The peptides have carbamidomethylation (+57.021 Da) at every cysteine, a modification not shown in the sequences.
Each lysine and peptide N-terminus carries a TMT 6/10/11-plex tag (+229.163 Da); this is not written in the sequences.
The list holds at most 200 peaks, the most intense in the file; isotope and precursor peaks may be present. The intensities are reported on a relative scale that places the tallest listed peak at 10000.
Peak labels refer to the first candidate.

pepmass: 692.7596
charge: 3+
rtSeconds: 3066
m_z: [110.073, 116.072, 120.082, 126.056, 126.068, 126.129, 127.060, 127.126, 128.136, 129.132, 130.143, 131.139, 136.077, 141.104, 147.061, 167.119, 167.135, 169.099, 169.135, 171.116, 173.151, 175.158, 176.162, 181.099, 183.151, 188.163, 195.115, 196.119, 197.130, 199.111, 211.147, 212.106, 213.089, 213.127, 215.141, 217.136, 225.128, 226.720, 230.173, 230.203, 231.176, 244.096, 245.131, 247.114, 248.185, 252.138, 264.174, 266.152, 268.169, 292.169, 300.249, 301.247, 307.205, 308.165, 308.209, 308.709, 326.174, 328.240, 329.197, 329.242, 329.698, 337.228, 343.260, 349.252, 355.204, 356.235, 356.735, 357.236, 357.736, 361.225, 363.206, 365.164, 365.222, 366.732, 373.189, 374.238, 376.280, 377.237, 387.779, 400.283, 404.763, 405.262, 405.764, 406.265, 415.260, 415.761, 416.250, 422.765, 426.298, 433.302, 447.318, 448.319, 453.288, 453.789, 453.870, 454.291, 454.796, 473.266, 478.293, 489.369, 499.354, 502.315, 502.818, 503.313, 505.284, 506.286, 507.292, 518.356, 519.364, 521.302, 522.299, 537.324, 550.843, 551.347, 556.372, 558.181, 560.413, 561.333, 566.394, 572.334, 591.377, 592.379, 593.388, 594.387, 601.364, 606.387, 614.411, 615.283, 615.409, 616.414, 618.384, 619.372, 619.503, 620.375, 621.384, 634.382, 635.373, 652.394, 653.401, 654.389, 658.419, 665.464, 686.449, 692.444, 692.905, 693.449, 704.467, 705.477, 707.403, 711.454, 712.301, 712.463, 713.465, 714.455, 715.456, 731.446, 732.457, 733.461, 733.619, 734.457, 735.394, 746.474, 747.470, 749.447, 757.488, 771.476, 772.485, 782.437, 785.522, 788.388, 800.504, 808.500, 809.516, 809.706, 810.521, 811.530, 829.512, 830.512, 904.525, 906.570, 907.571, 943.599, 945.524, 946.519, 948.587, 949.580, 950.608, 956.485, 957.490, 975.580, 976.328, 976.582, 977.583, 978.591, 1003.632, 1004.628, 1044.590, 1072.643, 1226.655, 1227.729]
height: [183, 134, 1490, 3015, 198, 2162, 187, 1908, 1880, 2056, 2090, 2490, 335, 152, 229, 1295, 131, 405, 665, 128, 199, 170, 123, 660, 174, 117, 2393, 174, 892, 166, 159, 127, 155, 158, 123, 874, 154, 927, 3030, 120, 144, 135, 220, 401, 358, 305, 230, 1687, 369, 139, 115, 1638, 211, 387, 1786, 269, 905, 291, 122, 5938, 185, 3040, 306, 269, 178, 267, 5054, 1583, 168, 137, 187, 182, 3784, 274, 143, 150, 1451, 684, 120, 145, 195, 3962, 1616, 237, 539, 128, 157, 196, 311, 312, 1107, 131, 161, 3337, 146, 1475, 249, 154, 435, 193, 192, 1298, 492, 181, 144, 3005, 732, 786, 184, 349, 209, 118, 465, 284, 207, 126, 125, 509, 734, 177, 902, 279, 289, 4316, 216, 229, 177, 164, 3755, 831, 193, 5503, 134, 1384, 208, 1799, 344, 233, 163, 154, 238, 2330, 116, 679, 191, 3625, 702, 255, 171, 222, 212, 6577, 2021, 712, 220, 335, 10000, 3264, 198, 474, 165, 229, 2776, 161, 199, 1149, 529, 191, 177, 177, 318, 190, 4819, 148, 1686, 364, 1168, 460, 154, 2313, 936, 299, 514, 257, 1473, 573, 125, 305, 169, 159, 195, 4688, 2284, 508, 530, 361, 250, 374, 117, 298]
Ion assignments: 120.082 is imm. F; 126.129 is reporter; 127.126 is reporter; 128.136 is reporter; 129.132 is reporter; 130.143 is reporter; 131.139 is reporter; 141.104 is internal PA-CO; 167.119 is internal PP-CO; 169.099 is internal PA; 183.151 is internal LP-CO; 195.115 is internal PP; 196.119 is internal PP isotope; 211.147 is internal LP; 217.136 is internal PF-CO; 230.173 is cleaved tag; 231.176 is cleaved tag isotope; 245.131 is internal PF; 266.152 is internal PPA; 292.169 is internal PPP; 308.209 is y4++; 308.709 is y4++ isotope; 356.735 is y5++; 357.236 is y5++ isotope; 357.736 is y5++ 2nd isotope; 363.206 is internal PPPA; 376.280 is y1; 405.262 is y6++; 405.764 is y6++ isotope; 406.265 is y6++ 2nd isotope; 447.318 is y2; 448.319 is y2 isotope; 453.789 is y7++; 454.291 is y7++ isotope; 454.796 is y7++ 2nd isotope; 478.293 is a2; 502.315 is y8++; 502.818 is y8++ isotope; 503.313 is y8++ 2nd isotope; 506.286 is b2; 507.292 is b2 isotope; 518.356 is y3; 519.364 is y3 isotope; 550.843 is y9++; 551.347 is y9++ isotope; 591.377 is a3; 592.379 is a3 isotope; 601.364 is b3-H2O; 615.409 is y4; 616.414 is y4 isotope; 619.372 is b3; 620.375 is b3 isotope; 621.384 is b3 2nd isotope; 704.467 is a4; 705.477 is a4 isotope; 712.463 is y5; 713.465 is y5 isotope; 732.457 is b4; 733.461 is b4 isotope; 734.457 is b4 2nd isotope; 809.516 is y6; 810.521 is y6 isotope; 811.530 is y6 2nd isotope; 829.512 is b5; 830.512 is b5 isotope; 906.570 is y7; 907.571 is y7 isotope; 948.587 is a6; 949.580 is a6 isotope; 976.582 is b6; 977.583 is b6 isotope; 978.591 is b6 2nd isotope; 1003.632 is y8; 1004.628 is y8 isotope
Top hit: FELLPFPPPPPPAAK (prob. 99%)
Modified residues: only the fixed ones; Molecular formula: C98[13C]8H160N18[15N]2O22; Monoisotopic mass: 2075.2225 Da; Error: +16.6 ppm; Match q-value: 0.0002; Order taken from the database: F1-E2

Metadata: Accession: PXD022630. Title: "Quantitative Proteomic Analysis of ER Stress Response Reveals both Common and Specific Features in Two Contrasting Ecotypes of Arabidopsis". Source species: Arabidopsis thaliana. Experimental condition: material: whole seedlings. enzyme=trypsin. Instrument: Q Exactive; fragmentation: HCD.